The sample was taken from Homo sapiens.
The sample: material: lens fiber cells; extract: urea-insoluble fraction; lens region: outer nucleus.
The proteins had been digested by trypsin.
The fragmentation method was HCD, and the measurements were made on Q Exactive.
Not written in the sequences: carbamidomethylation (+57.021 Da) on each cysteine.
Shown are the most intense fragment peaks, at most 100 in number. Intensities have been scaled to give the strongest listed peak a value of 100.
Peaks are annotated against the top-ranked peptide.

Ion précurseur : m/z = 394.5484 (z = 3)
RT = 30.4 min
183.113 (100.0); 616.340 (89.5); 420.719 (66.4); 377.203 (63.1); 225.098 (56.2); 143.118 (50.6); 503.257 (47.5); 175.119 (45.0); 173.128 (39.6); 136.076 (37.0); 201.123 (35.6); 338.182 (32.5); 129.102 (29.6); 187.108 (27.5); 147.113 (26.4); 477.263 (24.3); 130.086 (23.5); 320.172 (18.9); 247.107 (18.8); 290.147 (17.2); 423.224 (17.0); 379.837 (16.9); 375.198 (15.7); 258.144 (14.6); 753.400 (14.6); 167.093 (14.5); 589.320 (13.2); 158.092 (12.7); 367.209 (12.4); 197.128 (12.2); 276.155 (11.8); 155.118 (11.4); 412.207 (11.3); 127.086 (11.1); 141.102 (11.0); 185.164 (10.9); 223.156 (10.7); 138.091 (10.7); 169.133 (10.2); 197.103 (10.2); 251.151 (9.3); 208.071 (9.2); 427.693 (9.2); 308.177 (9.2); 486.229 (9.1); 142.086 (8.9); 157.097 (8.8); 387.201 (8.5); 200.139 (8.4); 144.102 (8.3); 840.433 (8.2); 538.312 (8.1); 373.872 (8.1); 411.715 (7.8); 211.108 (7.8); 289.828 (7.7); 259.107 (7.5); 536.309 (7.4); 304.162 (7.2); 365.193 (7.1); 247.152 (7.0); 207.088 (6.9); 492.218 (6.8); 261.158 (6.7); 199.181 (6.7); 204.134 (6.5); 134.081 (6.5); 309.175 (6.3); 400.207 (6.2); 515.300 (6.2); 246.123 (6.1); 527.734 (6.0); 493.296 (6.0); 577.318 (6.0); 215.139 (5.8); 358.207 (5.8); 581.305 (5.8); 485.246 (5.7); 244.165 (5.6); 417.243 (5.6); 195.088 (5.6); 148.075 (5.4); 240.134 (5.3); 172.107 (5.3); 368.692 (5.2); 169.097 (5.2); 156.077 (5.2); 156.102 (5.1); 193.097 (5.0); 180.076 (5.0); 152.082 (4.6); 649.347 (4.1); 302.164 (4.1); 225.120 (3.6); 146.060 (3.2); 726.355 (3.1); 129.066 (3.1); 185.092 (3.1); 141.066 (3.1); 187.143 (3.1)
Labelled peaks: 175.12 = y1+, 304.16 = y2+, 375.20 = y3+, 503.26 = y4+, 616.34 = y5+, 753.40 = y6+, 377.20 = y6++, 840.43 = y7+, 420.72 = y7++, 477.26 = y8++, 158.09 = y1-NH3+, 485.25 = y4-H2O+, 486.23 = y4-NH3+, 368.69 = y6-NH3++, 411.72 = y7-H2O++, 412.21 = y7-NH3++, 211.11 = b2-H2O+, 201.12 = a2+, 320.17 = int LSH-H2O, 338.18 = int LSH
Proposed peptides:
* EVLSHLQAQ[Deamidated]R: 0.99
Elemental formula: C50H84N16O17; Calculated monoisotopic mass: 1180.6200 Da; Mass error: +2.8 ppm; Intensity explained: 36%; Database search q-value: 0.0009; Source protein: Filensin (BFSP1, Q12934); Protein positions: 230-239; Organism: Homo sapiens; Residues the ladder does not order: E1-V2